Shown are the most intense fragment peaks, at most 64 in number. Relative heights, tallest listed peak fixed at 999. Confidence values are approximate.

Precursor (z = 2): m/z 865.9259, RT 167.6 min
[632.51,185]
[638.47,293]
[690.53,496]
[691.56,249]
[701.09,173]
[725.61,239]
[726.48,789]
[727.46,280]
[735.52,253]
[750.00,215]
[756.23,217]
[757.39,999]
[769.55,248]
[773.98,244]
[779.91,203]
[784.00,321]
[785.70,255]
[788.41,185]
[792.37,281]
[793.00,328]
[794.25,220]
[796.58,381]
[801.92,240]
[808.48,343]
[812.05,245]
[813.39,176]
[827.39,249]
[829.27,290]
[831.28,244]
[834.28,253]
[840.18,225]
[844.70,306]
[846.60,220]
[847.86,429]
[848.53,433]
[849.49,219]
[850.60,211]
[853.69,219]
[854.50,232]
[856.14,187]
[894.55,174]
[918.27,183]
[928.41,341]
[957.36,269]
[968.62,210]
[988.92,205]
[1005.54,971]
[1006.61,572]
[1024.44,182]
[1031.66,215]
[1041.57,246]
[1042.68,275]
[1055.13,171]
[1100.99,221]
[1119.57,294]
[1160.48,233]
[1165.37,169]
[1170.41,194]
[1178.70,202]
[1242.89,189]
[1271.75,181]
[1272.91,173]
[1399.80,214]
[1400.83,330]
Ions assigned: {"y6": 690.53, "y6+i": 691.56, "b6": 726.48, "b6+i": 727.46, "b7": 813.39, "b8": 928.41, "y9": 1005.54, "y9+i": 1006.61, "b9": 1041.57, "b11": 1271.75, "b11+i": 1272.91, "b12": 1399.80}
Possible sequences:
  NLQQEISDLTEQIAE (confidence 50%)
Neutral mass: 1729.837 Da

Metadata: The sample under study is from Sus scrofa domesticus. Recorded for this sample: material: decellularized breast fatty tissue extracellular matrix. Enzyme: trypsin. The data come from LTQ Orbitrap Elite. Fragment tolerance: 0.5 m/z.